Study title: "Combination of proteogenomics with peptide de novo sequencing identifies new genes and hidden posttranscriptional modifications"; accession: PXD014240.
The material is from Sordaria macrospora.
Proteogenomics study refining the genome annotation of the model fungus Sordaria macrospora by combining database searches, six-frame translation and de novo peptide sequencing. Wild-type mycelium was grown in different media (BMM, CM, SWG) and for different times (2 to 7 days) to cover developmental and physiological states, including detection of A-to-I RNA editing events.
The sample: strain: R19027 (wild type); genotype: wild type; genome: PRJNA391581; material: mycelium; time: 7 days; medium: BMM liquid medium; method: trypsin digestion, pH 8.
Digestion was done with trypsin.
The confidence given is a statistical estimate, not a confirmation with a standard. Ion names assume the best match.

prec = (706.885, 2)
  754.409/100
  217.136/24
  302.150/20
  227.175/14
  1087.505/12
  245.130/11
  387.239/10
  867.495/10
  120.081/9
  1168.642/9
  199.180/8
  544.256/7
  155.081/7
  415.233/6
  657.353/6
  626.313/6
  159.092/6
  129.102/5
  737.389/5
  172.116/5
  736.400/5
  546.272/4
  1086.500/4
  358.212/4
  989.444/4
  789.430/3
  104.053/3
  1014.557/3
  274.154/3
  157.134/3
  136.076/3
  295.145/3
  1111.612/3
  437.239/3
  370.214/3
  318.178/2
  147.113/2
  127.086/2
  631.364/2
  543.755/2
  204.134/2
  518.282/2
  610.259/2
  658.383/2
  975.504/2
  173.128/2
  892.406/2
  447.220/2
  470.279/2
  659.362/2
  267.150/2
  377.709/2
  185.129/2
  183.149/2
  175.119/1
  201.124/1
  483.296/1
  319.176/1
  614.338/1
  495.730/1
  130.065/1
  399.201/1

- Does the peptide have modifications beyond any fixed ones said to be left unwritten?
  No modifications to list.

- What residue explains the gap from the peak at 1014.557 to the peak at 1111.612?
  The gap amounts to 97.055; the matching residue is proline (P) at residue mass 97.053.

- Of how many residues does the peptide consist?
  13 amino acid residues.

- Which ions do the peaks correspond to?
  147.113: y1; 204.134: y2; 318.178: y3; 447.220: y4; 657.353: y6; 754.409: y7; 377.709: y7++; 867.495: y8; 1014.557: y9; 1111.612: y10; 1168.642: y11; 245.130: b2; 302.150: b3; 399.201: b4; 546.272: b5; 659.362: b6; 129.102: y1-H2O; 736.400: y7-H2O; 737.389: y7-NH3; 217.136: a2; 274.154: a3; 518.282: a5; 631.364: a6; 127.086: int GP-CO; 155.081: int GP; 358.212: int PFL; 415.233: int IGPF; 437.239: int PPLE; 104.053: imm M; 120.081: imm F

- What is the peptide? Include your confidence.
  1. MIGPFLPPLENGK (99%)

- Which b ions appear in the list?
  b2, b3, b4, b5 and b6.

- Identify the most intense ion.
  m/z 754.409 = y7; the last 7 residues (PPLENGK), charge 1+.

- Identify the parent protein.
  N-acetyltransferase domain-containing protein (SMACR_01004, A0A8S8ZUY0), residues 41 to 53.